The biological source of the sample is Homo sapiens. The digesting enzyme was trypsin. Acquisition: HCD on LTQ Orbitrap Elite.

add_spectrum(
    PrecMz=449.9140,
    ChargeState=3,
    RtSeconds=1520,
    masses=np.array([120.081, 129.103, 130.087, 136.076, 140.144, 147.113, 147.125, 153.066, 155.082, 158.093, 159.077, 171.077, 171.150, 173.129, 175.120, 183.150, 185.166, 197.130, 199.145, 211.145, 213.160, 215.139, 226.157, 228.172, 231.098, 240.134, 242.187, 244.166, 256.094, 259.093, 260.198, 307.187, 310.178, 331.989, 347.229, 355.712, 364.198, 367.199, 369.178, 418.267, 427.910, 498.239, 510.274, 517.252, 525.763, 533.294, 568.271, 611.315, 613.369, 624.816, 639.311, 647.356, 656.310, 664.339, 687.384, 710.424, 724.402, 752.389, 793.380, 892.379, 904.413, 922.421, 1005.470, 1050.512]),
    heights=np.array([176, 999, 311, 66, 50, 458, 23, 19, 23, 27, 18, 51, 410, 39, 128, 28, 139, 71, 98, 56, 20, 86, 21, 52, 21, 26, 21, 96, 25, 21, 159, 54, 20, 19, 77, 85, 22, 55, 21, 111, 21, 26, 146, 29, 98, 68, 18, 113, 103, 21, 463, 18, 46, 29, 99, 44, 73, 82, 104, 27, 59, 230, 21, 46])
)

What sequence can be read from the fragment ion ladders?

The precursor at m/z 449.9140, charge 3+, has a neutral mass of 1346.720 Da.

Start at 19.018 (water plus a proton) and follow the y series from the C-terminus:
y1 147.113: +128.095 = K
y2 260.198: +113.085 = L/I
y3 347.229: +87.031 = S
y4 418.267: +71.038 = A
y5 533.294: +115.027 = D
y6 664.339: +131.045 = M
y7 793.380: +129.041 = E
y8 922.421: +129.041 = E
y9 1050.512: +128.091 = K
From the last y ion to the whole peptide (MH+): 297.22 = a gap, left open

So far the sequence reads [297.22 Da]KEEMDASLK, with masses in place of the unread parts. Each L may be isoleucine.

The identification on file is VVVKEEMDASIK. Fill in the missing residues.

Gap 297.22 -> VVV (297.205)
The whole peptide comes to 1346.712 Da, against 1346.720 measured.

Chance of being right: 99%
Fragment assignments: {"y(1)": 147.113, "y(2)": 260.198, "y(3)": 347.229, "y(4)": 418.267, "y(5)": 533.294, "y(6)": 664.339, "y(7)": 793.380, "y(8)": 922.421, "y(9)": 1050.512, "y(9)(2+)": 525.763, "b(2)": 199.145, "y(1)-18": 129.103, "y(1)-17": 130.087, "y(2)-18": 242.187, "y(8)-18": 904.413, "y(9)-17(2+)": 517.252, "a(2)": 171.150}